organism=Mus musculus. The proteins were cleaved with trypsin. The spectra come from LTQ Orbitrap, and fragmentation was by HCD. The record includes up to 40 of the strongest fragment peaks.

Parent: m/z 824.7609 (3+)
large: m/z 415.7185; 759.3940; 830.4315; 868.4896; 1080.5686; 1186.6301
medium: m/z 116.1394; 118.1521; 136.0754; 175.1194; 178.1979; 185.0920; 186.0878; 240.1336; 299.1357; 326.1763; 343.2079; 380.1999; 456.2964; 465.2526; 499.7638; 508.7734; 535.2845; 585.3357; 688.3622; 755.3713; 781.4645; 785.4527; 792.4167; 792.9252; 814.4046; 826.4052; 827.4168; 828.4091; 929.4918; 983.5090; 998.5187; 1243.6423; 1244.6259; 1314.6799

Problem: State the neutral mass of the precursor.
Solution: 2471.261 Da = 3 × (m/z − 1.00728).

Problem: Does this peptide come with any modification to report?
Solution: Yes. To be listed: a deuterated dimethyl label on the N-terminus.

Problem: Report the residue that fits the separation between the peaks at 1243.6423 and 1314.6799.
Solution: That is a gap of 71.0376, so it matches alanine (A) (residue mass 71.0371).

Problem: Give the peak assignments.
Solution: 175.1194: y1; 343.2079: y3; 456.2964: y4; 585.3357: y5; 781.4645: y7; 868.4896: y8; 983.5090: y9; 1080.5686: y10; 1243.6423: y11; 1314.6799: y12; 688.3622: b8; 759.3940: b9; 830.4315: b10; 929.4918: b11; 326.1763: y3-NH3; 998.5187: b12-H2O; 185.0920: internal SP; 136.0754: imm. Y

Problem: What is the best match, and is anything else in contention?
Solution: [Dimethyl:2H(4)]-AAGPQSSGAAVSAAAYPDSPVELPAR
Confidence: fairly confident
Close rivals: none

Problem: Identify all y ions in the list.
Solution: y1, y3, y4, y5, y7, y8, y9, y10, y11 and y12.

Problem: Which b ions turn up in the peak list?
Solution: b8, b9, b10 and b11.

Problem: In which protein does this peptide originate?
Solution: Transmembrane protein 42 (Tmem42, Q9CR22), residues 2 to 27.